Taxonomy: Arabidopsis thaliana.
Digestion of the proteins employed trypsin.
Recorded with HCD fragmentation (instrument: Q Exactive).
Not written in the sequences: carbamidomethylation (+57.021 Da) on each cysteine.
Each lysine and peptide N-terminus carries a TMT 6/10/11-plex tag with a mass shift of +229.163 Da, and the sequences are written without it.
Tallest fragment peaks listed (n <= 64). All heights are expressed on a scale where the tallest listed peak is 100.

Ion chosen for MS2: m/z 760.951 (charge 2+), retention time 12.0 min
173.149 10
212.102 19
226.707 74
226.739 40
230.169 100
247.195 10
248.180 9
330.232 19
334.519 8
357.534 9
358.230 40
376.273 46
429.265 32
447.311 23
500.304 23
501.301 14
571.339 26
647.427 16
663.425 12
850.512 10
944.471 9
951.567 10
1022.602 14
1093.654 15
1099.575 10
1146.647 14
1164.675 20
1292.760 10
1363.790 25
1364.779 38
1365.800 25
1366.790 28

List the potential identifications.
QAAATTTSLAK
Est. probability: 99%

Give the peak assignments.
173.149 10 none
212.102 19 none
226.707 74 none
226.739 40 none
230.169 100 cleaved tag
247.195 10 none
248.180 9 none
330.232 19 a1+
334.519 8 none
357.534 9 none
358.230 40 b1+
376.273 46 y1+
429.265 32 b2+
447.311 23 y2+
500.304 23 b3+
501.301 14 b3+ M+1
571.339 26 b4+
647.427 16 y4+
663.425 12 none
850.512 10 none
944.471 9 none
951.567 10 none
1022.602 14 none
1093.654 15 none
1099.575 10 none
1146.647 14 y10-NH3+
1164.675 20 none
1292.760 10 none
1363.790 25 none
1364.779 38 none
1365.800 25 none
1366.790 28 none

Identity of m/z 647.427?
m/z 647.427 is labelled y4+, which refers to the last 4 residues (SLAK), charge 1+.